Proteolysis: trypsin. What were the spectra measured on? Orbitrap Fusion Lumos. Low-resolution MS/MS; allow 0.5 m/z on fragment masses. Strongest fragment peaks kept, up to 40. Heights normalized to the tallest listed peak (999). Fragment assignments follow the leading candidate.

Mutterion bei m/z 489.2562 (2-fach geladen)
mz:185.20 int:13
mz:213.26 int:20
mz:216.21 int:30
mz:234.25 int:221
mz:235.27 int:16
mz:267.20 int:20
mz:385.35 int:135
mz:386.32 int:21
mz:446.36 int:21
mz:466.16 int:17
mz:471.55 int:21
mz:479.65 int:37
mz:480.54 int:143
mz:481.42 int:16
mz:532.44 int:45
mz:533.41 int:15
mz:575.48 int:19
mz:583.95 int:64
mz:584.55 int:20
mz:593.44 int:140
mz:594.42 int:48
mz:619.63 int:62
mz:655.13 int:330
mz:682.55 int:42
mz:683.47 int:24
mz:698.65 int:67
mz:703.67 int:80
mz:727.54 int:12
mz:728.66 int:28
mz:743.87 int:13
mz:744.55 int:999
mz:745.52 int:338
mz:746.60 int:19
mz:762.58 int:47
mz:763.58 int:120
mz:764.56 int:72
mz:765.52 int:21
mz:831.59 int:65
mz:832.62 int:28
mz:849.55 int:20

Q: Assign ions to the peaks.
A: 234.25 (y2 +SK); 446.36 (y4 +PD); 593.44 (y5 +F); 385.35 (b3 +RLD); 532.44 (b4 +F); 744.55 (b6 +PD); 831.59 (b7 +S); 216.21 (y2-H2O); 480.54 (precursor-H2O²⁺); 386.32 (b3 13C); 533.41 (b4 13C); 594.42 (y5 13C); 745.52 (b6 13C); 832.62 (b7 13C)

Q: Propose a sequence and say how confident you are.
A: RLDFPDSK, firm, 99%